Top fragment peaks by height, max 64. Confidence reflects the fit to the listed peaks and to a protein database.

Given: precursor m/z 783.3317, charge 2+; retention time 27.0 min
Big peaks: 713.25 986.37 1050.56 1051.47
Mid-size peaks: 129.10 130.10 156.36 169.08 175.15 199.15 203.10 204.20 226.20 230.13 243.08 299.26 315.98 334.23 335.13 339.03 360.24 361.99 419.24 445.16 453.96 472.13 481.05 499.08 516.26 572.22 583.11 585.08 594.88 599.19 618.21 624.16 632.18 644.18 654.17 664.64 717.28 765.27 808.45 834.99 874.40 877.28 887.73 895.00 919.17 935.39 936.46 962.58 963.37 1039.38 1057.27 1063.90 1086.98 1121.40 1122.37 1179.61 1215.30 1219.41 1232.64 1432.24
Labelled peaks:
y4	361.99
y5	419.24
y7	713.25
y10	1050.56
y11	1121.40
b2	203.10
b4	445.16
b5	516.26
y1-H2O	129.10
b3-H2O	299.26
b5-NH3	499.08
b6-H2O	585.08
a2	175.15
y10 iso1	1051.47
y11 iso1	1122.37
Interpretation: DSNQASSYM[Oxidation]FGGTGK
P(correct): 0.99
Other candidates: none found
Modifications: oxidation on M9; Monoisotopic mass: 1564.6464 Da; Mass error: +1.6 ppm; Share of listed intensity explained: 30%; Backbone bonds with an ion: 6 of 14; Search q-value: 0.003; Precursor neutral mass: 1564.649 Da

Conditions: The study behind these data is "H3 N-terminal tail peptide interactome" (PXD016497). Species of origin: Xenopus laevis. Enzymatic digestion was performed using trypsin. Spectra were recorded on Orbitrap Fusion using HCD fragmentation. Expect fragment mass errors of up to 0.5 m/z.